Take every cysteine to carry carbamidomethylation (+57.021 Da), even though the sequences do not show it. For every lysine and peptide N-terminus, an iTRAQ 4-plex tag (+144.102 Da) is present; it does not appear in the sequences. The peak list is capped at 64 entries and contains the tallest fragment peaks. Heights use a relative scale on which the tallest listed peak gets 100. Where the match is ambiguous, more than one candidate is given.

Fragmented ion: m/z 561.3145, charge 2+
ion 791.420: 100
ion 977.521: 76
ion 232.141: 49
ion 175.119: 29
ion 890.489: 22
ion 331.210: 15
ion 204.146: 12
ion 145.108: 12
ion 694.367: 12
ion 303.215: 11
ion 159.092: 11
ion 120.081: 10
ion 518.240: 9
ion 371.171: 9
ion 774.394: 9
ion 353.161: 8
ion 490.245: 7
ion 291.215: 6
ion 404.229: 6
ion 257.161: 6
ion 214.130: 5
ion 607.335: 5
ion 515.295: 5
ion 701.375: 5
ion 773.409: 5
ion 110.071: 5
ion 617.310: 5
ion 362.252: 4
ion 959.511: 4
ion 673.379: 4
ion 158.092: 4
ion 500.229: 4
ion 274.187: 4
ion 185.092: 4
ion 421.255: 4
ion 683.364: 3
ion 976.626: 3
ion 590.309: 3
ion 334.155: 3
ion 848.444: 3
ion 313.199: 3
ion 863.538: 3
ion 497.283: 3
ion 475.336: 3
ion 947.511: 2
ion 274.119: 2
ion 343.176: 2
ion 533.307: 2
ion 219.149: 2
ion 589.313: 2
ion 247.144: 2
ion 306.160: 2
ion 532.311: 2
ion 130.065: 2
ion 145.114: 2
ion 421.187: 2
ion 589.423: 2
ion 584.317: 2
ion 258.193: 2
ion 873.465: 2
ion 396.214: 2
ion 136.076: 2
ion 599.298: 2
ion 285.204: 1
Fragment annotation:
* 175.119 = y1
* 274.187 = y2
* 421.255 = y3
* 607.335 = y4
* 694.367 = y5
* 791.420 = y6
* 396.214 = y6++
* 890.489 = y7
* 232.141 = b1
* 331.210 = b2
* 515.295 = b4
* 701.375 = b5
* 848.444 = b6
* 947.511 = b7
* 158.092 = y1-NH3
* 257.161 = y2-NH3
* 404.229 = y3-NH3
* 590.309 = y4-NH3
* 773.409 = y6-H2O
* 774.394 = y6-NH3
* 873.465 = y7-NH3
* 313.199 = b2-H2O
* 497.283 = b4-H2O
* 683.364 = b5-H2O
* 204.146 = a1
* 303.215 = a2
* 673.379 = a5
* 185.092 = internal-PS
* 219.149 = internal-FV-CO
* 247.144 = internal-FV
* 274.119 = internal-SW
* 306.160 = internal-WF-CO
* 334.155 = internal-WF
* 353.161 = internal-PSW-H2O
* 371.171 = internal-PSW
* 421.187 = internal-SWF
* 518.240 = internal-PSWF
* 617.310 = internal-PSWFV
* 120.081 = Imm-F
* 159.092 = Imm-W
* 145.108 = tag ion
Candidates, best first:
#1 SVPSWFVR (0.99)
Formula: C51[13C]3H80N13[15N]O12
Calculated monoisotopic mass: 1120.6151 Da
Matched intensity: 74%
Backbone bonds with an ion: 7 of 7
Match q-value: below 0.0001
Protein's organism: Mus musculus
Measured neutral mass: 1120.614 Da
Order not fixed by the main ion series: none

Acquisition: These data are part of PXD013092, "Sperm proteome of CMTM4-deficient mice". Origin (species): Mus musculus. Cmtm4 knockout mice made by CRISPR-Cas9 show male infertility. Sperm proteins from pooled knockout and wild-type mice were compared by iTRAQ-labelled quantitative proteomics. Experimental condition: material: sperm; itraq mix: Cmtm4 knockout and wild type. Cleavage enzyme: trypsin. Data acquired on Q Exactive.